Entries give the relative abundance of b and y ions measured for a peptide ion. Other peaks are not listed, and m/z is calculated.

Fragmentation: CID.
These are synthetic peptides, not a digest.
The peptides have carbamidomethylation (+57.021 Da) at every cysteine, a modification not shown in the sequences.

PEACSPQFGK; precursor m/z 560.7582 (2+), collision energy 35
(204.134 : 0.050) = y2
(227.103 : 0.280) = b2
(298.140 : 0.150) = b3
(351.203 : 0.130) = y3
(412.192 : 0.020) = y7(2+)
(447.711 : 0.060) = y8(2+)
(458.170 : 0.110) = b4
(479.261 : 0.040) = y4
(512.232 : 0.040) = y9(2+)
(545.202 : 0.150) = b5
(576.314 : 0.230) = y5
(642.255 : 0.030) = b6
(663.346 : 0.270) = y6
(770.314 : 0.090) = b7
(823.377 : 0.300) = y7
(894.414 : 1.000) = y8
(917.382 : 0.080) = b8
(974.404 : 0.030) = b9
(1023.456 : 0.160) = y9

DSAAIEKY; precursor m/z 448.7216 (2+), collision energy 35
(182.081 : 0.450) = y1
(203.066 : 0.120) = b2
(274.103 : 0.180) = b3
(310.176 : 0.150) = y2
(345.140 : 0.480) = b4
(347.692 : 0.050) = y6(2+)
(358.185 : 0.150) = b7(2+)
(391.208 : 0.020) = y7(2+)
(439.219 : 1.000) = y3
(458.225 : 0.220) = b5
(552.303 : 0.640) = y4
(587.267 : 0.240) = b6
(623.340 : 0.470) = y5
(694.377 : 0.320) = y6
(715.362 : 0.590) = b7

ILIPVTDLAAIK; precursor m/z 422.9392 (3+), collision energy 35
(227.175 : 1.000) = b2
(331.234 : 0.059) = y3
(402.271 : 0.177) = y4
(515.355 : 0.059) = y5
(520.821 : 0.235) = y10(2+)
(577.363 : 0.118) = y11(2+)
(731.430 : 0.235) = y7

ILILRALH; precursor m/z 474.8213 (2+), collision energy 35
(156.077 : 0.320) = y1
(227.175 : 0.370) = b2
(269.161 : 0.030) = y2
(305.226 : 0.010) = b5(2+)
(340.198 : 0.150) = y3
(361.737 : 0.610) = y6(2+)
(418.279 : 0.510) = y7(2+)
(453.344 : 0.050) = b4
(496.299 : 0.180) = y4
(609.383 : 0.560) = y5
(680.482 : 0.080) = b6
(722.467 : 1.000) = y6
(793.566 : 0.840) = b7
(835.551 : 0.080) = y7